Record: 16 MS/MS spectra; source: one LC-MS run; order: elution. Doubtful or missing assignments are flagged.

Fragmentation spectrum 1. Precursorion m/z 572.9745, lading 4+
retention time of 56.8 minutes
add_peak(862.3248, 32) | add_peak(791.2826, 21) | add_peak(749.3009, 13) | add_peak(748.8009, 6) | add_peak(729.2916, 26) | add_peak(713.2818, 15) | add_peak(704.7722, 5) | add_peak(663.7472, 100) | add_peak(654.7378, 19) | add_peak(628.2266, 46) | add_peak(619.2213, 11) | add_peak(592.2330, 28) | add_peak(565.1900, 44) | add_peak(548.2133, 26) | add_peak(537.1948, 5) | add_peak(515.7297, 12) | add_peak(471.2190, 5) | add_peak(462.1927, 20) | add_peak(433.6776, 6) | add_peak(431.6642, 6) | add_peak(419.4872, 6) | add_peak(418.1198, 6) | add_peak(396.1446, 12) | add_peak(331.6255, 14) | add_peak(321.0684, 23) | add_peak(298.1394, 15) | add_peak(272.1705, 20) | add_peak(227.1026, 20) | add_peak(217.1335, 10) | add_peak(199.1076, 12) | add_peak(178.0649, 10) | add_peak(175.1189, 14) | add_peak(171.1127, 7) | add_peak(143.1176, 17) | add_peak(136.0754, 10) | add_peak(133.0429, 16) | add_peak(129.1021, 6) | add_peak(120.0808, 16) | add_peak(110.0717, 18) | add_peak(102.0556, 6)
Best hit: C[Carbamidomethyl]C[Carbamidomethyl]PFPEAVAC[Carbamidomethyl]GDGHHC[Carbamidomethyl]C[Carbamidomethyl]PR as its M+2 isotope
Conf.: 99%
Mods: carbamidomethylation on C1, carbamidomethylation on C2, carbamidomethylation on C10, carbamidomethylation on C16 and carbamidomethylation on C17
Share of listed intensity explained: 85%
Bonds covered: 14 of 18
Fragment matches:
175.12 y1
272.17 y2
592.23 y4
729.29 y5
433.68 y6^2+
462.19 y7^2+
548.21 y9^2+
628.23 y10^2+
663.75 y11^2+
713.28 y12^2+
748.80 y13^2+
321.07 b2
418.12 b3
565.19 b4
791.28 b6
862.32 b7
654.74 y11-18^2+
704.77 y12-17^2+
133.04 a1
537.19 a4
143.12 int. AV-28
171.11 int. AV
199.11 int. PE-28
227.10 int. PE
298.14 int. PEA
102.06 imm E
110.07 imm H
120.08 imm F
749.30 y13^2+ isotope

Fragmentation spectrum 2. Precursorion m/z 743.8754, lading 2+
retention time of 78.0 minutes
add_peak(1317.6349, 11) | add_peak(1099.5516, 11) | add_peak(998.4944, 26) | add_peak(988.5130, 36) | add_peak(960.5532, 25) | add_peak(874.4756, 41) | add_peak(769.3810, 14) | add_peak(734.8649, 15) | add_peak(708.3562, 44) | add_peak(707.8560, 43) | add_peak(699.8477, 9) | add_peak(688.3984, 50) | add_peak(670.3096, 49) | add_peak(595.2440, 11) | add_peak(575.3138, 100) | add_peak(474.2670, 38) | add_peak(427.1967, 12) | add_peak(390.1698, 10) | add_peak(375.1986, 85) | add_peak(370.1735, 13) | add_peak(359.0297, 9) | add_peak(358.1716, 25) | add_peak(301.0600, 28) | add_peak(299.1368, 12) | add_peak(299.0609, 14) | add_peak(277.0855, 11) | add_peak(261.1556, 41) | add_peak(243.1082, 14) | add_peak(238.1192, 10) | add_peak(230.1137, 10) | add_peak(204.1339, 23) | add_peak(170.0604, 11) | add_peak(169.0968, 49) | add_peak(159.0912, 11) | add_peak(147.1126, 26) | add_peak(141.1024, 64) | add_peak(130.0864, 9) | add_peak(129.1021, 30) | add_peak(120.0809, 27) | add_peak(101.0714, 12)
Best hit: APSNQNWLTVNGGK as its M+1 isotope
Conf.: 99%
Mods: none
Share of listed intensity explained: 75%
Bonds covered: 12 of 13
Fragment matches:
147.11 y1
204.13 y2
261.16 y3
375.20 y4
474.27 y5
575.31 y6
688.40 y7
874.48 y8
988.51 y9
707.86 y13^2+
169.10 b2
370.17 b4
129.10 y1-18
130.09 y1-17
358.17 y4-17
1099.55 y10-17
238.12 b3-18
595.24 b6-17
141.10 a2
734.86 precursor-17^2+
243.11 int. NQ
299.14 int. PSN
101.07 imm Q
159.09 imm W
708.36 y13^2+ isotope

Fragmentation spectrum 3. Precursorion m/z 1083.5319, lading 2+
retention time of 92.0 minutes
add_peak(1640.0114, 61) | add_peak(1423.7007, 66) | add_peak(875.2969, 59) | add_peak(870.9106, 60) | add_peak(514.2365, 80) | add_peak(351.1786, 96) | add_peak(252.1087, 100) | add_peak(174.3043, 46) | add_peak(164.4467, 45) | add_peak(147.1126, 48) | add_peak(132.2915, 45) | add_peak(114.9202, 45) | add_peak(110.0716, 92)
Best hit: HNVYIN[Deamidated]GITYTPVSNTNEK as its M+1 isotope
Conf.: 70%
Fragment matches:
147.11 y1
1423.70 y13
252.11 b2
351.18 b3
514.24 b4
110.07 imm H

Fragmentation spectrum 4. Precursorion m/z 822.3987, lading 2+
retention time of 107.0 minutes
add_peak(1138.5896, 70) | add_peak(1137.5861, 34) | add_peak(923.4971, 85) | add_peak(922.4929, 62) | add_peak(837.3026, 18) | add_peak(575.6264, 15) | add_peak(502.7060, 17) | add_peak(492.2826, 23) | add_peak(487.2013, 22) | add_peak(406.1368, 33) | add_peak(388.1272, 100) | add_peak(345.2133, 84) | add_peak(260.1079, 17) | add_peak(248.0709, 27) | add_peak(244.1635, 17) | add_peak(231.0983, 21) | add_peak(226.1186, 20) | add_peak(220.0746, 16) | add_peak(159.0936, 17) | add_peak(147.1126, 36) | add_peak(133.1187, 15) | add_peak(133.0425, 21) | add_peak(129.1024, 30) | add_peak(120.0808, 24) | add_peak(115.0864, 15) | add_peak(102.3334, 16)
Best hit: C[Carbamidomethyl]SGTVSQPSVFFPTK as its M+2 isotope
Conf.: 60%
Close rivals: C[Carbamidomethyl]SGTVSQ[Deamidated]PSVFFPTK as its M+1 isotope (30%)
Deamidation and a 13C precursor both add about 1 Da.
Fragment matches, taking the likeliest candidate:
147.11 y1
345.21 y3
492.28 y4
922.49 y8
1137.59 y10
248.07 b2
406.14 b4
129.10 y1-18
388.13 b4-18
487.20 b5-18
133.04 a1
220.07 a2
226.12 int. QP
120.08 imm F
923.50 y8 isotope
1138.59 y10 isotope

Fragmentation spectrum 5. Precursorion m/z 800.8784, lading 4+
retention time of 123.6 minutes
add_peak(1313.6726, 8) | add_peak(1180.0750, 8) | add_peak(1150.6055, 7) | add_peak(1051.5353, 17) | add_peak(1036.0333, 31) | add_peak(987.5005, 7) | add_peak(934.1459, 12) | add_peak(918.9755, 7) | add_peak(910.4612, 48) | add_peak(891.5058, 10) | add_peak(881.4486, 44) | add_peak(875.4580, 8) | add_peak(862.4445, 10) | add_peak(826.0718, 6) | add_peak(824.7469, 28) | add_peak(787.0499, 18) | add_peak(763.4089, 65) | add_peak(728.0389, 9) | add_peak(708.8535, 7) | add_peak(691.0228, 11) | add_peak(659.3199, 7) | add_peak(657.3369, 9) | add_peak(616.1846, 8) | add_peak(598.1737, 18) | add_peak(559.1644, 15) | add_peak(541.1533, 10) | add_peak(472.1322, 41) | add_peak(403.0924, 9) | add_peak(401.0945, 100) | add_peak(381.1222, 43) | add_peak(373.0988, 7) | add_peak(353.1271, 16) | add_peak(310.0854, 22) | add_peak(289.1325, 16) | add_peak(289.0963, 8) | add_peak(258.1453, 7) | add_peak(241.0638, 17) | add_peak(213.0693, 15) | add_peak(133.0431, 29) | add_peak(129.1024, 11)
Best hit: C[Pyro-carbamidomethyl]PC[Carbamidomethyl]ASGLLC[Carbamidomethyl]QPHSHSLVYVC[Carbamidomethyl]KPTFVGSR
Conf.: 75%
Fragment matches:
763.41 y7
891.51 y8
1051.54 y9
1150.61 y10
1313.67 y11
657.34 y11^2+
875.46 y15^2+
918.98 y16^2+
987.50 y17^2+
1036.03 y18^2+
691.02 y18^3+
1180.08 y20^2+
787.05 y20^3+
824.75 y21^3+
862.44 y22^3+
881.45 y23^3+
910.46 y24^3+
934.15 y25^3+
241.06 b2
401.09 b3
472.13 b4
559.16 b5
616.18 b6
541.15 b5-18
598.17 b6-18
213.07 a2
373.10 a3
258.15 int. SGL
289.10 int. C[Carbamidomethyl]Q
289.13 int. C[Carbamidomethyl]K
133.04 imm C(cam)

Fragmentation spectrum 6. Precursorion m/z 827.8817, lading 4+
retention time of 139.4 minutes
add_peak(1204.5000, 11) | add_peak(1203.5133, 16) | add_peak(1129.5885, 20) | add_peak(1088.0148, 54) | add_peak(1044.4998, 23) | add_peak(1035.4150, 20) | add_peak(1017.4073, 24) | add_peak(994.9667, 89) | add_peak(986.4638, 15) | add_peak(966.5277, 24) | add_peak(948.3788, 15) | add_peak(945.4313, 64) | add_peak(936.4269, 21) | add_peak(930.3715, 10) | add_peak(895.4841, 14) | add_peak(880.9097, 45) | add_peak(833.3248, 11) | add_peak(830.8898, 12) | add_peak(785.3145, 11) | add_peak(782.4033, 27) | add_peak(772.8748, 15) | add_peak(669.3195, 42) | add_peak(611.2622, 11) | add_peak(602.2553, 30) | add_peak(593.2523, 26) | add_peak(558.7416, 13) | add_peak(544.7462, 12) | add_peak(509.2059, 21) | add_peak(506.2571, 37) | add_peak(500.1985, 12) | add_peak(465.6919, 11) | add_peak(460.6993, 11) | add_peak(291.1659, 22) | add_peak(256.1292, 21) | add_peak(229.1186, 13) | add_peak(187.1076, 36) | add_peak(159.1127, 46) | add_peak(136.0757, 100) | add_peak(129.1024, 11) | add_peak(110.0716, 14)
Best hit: SPHW[Dioxidation]GSTYSVSVVETDYDHYALLYSQGSK
Conf.: 80%
Fragment matches:
291.17 y3
506.26 y5
669.32 y6
782.40 y7
895.48 y8
966.53 y9
1129.59 y10
772.87 y13^2+
880.91 y15^2+
945.43 y16^2+
994.97 y17^2+
1044.50 y18^2+
1088.01 y19^2+
785.31 b7
948.38 b8
1035.42 b9
611.26 b11^2+
129.10 y1-18
936.43 y16-18^2+
930.37 b8-18
465.69 b8-18^2+
1017.41 b9-18
509.21 b9-18^2+
558.74 b10-18^2+
1203.51 b11-18
602.26 b11-18^2+
159.11 int. SV-28
187.11 int. SV
229.12 int. VE
110.07 imm H
136.08 imm Y

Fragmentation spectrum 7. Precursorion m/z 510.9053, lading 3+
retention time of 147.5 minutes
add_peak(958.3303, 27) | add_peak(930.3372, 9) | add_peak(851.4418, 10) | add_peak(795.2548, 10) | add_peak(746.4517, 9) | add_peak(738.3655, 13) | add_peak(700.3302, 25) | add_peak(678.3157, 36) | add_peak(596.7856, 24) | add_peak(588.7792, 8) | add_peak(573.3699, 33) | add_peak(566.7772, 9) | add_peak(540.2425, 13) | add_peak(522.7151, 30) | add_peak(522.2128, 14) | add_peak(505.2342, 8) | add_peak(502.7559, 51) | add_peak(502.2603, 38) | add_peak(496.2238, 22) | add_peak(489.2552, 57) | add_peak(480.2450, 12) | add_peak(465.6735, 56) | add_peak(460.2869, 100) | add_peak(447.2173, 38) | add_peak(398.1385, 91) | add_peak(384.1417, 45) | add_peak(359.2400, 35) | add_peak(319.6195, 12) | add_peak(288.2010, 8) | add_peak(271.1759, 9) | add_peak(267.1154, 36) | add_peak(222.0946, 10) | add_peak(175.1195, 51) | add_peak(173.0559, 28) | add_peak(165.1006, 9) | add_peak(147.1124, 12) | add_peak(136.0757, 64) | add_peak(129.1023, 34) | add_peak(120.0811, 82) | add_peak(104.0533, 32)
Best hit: MYLGYEYITAIR with a calcium ion in place of two protons (+37.947 Da) (unlocalised)
Conf.: 90%
Fragment matches:
175.12 y1
288.20 y2
359.24 y3
460.29 y4
573.37 y5
700.33 y11^2+
958.33 b7
271.18 y2-17
267.12 a2
930.34 a7
104.05 imm M
136.08 imm Y

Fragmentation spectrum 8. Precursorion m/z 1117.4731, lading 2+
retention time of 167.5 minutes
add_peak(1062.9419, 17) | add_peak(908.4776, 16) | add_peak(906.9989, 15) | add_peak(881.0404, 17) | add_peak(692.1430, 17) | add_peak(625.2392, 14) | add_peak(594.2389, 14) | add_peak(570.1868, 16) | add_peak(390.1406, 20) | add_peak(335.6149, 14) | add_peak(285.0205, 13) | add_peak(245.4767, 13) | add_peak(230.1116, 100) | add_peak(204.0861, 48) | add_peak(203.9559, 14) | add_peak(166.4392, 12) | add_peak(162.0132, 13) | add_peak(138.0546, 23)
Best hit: QC[Carbamidomethyl]QDLGTFTENM[Oxidation]VVFGC[Carbamidomethyl]PN as its M+1 isotope
Conf.: 60%
Fragment matches:
230.11 y2
390.14 y3
594.24 y5

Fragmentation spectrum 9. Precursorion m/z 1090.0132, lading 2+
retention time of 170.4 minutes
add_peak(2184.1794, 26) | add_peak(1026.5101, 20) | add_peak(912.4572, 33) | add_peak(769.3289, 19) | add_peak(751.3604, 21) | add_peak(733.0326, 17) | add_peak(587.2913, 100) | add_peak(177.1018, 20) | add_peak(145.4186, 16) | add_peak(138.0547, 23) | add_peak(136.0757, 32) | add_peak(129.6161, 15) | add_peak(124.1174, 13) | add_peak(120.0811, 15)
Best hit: LSFSPNLDDYNPDIPEWR as its M+1 isotope
Conf.: 60%
Fragment matches:
587.29 y4
912.46 y7
1026.51 y8
120.08 imm F
136.08 imm Y

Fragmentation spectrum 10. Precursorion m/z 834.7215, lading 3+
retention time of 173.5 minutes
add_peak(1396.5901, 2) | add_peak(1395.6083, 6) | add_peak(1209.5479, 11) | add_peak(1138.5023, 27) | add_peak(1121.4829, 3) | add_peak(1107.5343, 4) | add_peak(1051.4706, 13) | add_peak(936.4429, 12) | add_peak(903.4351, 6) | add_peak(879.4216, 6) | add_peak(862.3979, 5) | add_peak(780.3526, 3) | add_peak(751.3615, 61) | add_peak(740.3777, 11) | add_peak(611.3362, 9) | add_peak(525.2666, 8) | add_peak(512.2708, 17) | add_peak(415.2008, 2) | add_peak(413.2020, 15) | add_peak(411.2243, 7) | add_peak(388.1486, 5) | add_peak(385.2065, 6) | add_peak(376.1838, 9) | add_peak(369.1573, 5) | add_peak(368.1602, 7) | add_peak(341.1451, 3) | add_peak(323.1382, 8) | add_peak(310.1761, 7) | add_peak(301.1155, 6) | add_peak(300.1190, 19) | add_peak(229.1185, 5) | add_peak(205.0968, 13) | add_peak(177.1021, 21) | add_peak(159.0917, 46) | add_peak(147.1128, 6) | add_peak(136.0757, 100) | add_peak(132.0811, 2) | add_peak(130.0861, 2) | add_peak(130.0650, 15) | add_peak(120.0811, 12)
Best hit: GFYPSDIVVEWASN[Deamidated]GQPENTYK
Conf.: 99%
Mods: deamidation on N14
Precursor mass error: +1.6 ppm
Share of listed intensity explained: 89%
Bonds covered: 14 of 21
Fragment matches:
147.11 y1
310.18 y2
411.22 y3
525.27 y4
751.36 y6
376.18 y6^2+
936.44 y8
1051.47 y9
1138.50 y10
1209.55 y11
1395.61 y12
205.10 b2
368.16 b3
780.35 b7
879.42 b8
1107.53 b10
130.09 y1-17
862.40 y7-17
1121.48 y10-17
177.10 a2
229.12 int. DI
300.12 int. PSD
301.12 int. N[Deamidated]GQ
341.15 int. PEN
388.15 int. SN[Deamidated]GQ
413.20 int. PSDI
415.20 int. VEW
512.27 int. PSDIV
611.34 int. PSDIVV
120.08 imm F
136.08 imm Y
159.09 imm W

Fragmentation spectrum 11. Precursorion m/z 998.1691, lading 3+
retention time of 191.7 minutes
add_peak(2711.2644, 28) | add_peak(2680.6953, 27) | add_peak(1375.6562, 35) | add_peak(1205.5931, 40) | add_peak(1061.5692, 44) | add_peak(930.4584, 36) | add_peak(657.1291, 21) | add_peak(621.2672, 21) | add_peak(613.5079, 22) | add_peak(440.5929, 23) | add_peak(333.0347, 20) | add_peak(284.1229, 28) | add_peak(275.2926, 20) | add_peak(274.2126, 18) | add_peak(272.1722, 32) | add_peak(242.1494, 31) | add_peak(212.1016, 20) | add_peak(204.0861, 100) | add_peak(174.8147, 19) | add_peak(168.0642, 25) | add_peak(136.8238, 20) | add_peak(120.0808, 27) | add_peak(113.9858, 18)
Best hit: IQGGQVDIDC[Carbamidomethyl]LSMDTALIFTENIGKPR as its M+1 isotope
Conf.: 60%
Fragment matches:
272.17 y2
1061.57 y9
1375.66 y25^2+
242.15 b2
120.08 imm F

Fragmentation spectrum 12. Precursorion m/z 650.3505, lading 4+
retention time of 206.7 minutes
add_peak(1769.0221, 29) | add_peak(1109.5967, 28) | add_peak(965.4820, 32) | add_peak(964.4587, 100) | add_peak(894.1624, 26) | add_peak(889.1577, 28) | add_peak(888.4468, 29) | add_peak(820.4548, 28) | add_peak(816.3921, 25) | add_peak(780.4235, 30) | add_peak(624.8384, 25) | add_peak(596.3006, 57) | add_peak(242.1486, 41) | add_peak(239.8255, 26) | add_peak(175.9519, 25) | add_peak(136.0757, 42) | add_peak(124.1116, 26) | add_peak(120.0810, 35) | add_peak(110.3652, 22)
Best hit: LHLETDSPALVALGALDTALYAAGSK as its M+1 isotope
Conf.: 60%
Fragment matches:
596.30 y6
780.42 y8
1109.60 y11
964.46 b9
242.15 int. ALG
136.08 imm Y

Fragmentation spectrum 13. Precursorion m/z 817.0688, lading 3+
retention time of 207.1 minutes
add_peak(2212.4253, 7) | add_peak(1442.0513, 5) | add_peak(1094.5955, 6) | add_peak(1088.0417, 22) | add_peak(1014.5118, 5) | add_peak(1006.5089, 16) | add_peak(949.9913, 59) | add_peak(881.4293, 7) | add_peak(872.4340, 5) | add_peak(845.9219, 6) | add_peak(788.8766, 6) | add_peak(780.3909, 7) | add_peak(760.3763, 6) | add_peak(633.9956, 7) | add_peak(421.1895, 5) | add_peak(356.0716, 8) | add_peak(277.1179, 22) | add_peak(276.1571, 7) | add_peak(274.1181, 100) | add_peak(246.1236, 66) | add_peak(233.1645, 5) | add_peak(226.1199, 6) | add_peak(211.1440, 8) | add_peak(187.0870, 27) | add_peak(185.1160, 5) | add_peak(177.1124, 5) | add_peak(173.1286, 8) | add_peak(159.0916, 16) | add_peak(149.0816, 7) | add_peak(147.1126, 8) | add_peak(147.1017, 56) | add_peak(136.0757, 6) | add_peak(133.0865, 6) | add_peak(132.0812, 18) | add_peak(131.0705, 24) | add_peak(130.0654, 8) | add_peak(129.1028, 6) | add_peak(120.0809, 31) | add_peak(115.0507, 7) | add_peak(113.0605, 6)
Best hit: SWFEPLVEDMQRQWAGLVEK as its M+1 isotope
Conf.: 90%
Mods: none
Share of listed intensity explained: 57%
Bonds covered: 6 of 19
Fragment matches:
147.11 y1
276.16 y2
949.99 y16^2+
1014.51 y17^2+
1088.04 y18^2+
274.12 b2
421.19 b3
760.38 b6
129.10 y1-18
246.12 a2
211.14 int. PL
277.12 int. FE
120.08 imm F
159.09 imm W

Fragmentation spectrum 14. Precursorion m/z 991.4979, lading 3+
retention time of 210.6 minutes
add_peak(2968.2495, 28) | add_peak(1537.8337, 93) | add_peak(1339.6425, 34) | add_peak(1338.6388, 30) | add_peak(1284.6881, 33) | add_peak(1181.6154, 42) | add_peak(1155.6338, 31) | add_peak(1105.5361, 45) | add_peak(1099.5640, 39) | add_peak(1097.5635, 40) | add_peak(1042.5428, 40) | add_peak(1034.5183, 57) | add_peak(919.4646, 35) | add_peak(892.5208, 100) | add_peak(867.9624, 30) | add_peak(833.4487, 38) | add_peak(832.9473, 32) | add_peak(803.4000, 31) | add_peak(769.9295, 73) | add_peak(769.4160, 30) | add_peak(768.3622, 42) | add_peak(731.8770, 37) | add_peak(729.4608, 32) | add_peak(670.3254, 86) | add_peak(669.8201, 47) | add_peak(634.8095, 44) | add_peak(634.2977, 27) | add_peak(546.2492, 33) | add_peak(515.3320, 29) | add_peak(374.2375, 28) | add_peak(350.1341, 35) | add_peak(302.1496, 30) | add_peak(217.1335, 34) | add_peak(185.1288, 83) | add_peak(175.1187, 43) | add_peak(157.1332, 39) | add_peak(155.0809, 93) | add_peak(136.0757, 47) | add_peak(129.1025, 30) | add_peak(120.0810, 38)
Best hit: ESHPGLFPPTFGAIGPFLADLDTTDGLGK as its M+2 isotope
Conf.: 90%
Mods: none
Share of listed intensity explained: 31%
Bonds covered: 8 of 28
Fragment matches:
374.24 y4
919.46 y9
1105.54 y11
731.88 y14^2+
768.36 b7
634.30 b12^2+
1338.64 b13
669.82 b13^2+
803.40 b16^2+
129.10 y1-18
302.15 b6-18^2+
120.08 imm F
670.33 b13^2+ isotope
1339.64 b13 isotope

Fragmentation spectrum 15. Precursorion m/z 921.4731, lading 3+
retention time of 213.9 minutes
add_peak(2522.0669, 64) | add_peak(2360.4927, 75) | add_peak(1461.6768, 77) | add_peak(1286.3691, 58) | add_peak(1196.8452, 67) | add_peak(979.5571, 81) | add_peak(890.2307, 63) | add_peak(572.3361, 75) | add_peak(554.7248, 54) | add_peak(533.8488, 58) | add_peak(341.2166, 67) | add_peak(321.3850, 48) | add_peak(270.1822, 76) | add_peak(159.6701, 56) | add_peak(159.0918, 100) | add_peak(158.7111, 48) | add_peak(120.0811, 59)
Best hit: QVILEDSLDPVDTGNWLFFPGATVK as its M+1 isotope
Conf.: 55%
Fragment matches:
572.34 y6
979.56 y9
341.22 b3
120.08 imm F
159.09 imm W

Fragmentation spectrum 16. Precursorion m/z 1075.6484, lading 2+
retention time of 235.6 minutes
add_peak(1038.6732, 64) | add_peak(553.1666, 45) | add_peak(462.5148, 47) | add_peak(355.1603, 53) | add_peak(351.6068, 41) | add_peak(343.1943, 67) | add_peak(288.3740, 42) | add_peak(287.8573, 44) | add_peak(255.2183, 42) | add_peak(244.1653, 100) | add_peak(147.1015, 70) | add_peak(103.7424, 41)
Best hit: no reliable match

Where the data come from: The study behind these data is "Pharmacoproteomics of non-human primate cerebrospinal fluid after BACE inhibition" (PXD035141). The biological source of the sample is Macaca mulatta. Recorded for this sample: material: cerebrospinal fluid. Digestion was done with trypsin. Instrument used: Q Exactive. Fragmentation used: HCD.